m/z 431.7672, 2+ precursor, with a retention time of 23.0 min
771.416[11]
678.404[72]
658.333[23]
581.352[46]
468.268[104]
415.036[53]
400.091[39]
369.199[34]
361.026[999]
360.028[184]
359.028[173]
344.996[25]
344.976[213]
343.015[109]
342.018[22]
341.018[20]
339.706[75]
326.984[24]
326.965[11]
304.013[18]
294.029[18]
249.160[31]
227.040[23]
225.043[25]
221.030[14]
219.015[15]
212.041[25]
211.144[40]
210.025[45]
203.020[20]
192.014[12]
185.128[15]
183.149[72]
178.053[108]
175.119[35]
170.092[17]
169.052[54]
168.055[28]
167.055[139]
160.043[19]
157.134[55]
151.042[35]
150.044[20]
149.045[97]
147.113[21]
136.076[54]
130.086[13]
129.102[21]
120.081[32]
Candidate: ALPLVGHR
Assignment confidence: 80%
Other contenders: none close
Peak assignments:
ion	m/z
a(2)	157.134
y(1)	175.119
b(2)	185.128
y(6)^2	339.706
y(3)	369.199
y(4)	468.268
y(5)	581.352
y(6)	678.404

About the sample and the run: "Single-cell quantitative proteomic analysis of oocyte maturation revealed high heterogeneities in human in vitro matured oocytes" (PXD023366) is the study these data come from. The origin of the sample is Homo sapiens. Conditions of this sample: material: oocyte (single cell); time: metaphase II; treatment: in vitro maturation. Digest: trypsin. The instrument was Q Exactive HF, and the fragmentation method was HCD.